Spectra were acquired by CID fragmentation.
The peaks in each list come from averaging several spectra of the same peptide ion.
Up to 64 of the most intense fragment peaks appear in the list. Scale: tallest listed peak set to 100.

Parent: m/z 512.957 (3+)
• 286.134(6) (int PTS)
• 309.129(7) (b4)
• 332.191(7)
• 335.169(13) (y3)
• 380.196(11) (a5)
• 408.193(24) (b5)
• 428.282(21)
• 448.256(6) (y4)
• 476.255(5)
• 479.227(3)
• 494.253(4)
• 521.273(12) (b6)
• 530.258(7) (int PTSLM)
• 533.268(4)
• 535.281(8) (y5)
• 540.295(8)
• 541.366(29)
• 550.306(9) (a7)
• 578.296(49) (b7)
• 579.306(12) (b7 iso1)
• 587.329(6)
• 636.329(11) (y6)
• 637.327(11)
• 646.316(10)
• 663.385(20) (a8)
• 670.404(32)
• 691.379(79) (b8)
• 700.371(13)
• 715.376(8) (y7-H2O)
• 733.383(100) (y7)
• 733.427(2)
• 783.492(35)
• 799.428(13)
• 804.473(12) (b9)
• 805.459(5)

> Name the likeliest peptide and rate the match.
GGGHVIGIIPTSLMGK (confident)

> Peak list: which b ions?
b4, b5, b6, b7, b8 and b9.

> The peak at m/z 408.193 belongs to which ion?
The signal at m/z 408.193 corresponds to b5, namely the first 5 residues (GGGHV), charge 1+.

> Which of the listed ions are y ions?
y3, y4, y5, y6 and y7.

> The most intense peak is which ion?
mz=733.383; ion=y7; description=the last 7 residues (PTSLMGK), charge 1+